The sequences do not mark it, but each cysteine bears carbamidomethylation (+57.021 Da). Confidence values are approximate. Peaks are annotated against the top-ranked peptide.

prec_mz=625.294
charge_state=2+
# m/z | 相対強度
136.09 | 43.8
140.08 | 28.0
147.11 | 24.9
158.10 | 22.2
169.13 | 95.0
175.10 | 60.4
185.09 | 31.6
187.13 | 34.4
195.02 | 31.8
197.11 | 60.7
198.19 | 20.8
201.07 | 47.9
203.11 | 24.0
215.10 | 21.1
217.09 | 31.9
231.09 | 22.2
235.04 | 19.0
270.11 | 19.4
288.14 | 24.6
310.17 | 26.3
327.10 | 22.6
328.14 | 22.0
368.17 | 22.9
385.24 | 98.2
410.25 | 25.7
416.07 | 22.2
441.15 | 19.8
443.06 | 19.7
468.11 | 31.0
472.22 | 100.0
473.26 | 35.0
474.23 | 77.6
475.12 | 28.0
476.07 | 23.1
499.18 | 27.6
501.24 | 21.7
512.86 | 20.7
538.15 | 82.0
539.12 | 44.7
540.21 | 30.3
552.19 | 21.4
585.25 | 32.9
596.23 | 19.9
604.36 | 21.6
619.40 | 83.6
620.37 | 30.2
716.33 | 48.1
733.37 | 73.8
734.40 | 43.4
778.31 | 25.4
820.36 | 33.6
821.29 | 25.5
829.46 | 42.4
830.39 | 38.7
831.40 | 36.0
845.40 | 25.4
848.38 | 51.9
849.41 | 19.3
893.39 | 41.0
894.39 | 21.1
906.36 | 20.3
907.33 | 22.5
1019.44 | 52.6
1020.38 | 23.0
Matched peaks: 175.10 -> y1 +R | 385.24 -> y3 +PL | 472.22 -> y4 +S | 619.40 -> y5 +F | 310.17 -> y5++ | 733.37 -> y6 +N | 848.38 -> y7 +D | 1019.44 -> y9 +GN | 231.09 -> b2 +ET | 778.31 -> b7 | 158.10 -> y1-NH3 | 368.17 -> y3-NH3 | 270.11 -> b3-H2O | 499.18 -> b5-H2O | 203.11 -> a2 | 288.14 -> b3 or y2 | 473.26 -> y4 13C | 620.37 -> y5 13C | 734.40 -> y6 13C | 849.41 -> y7 13C | 1020.38 -> y9 13C
ID: ETGNDNFSPLR [very high, 99%]
Mods: none
Molecular formula: C52H80N16O20
Matched intensity: 38%
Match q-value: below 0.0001
Protein's organism: Trichodesmium erythraeum
Precursor neutral mass: 1248.573 Da
Residues whose order the peaks leave open: E1-T2, G3-N4, P9-L10

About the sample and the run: Sample organism: Trichodesmium erythraeum IMS101. Conditions of this sample: strain: IMS101. Cleaved with trypsin. The instrument was Orbitrap Fusion. Expect fragment mass errors of up to 0.5 m/z.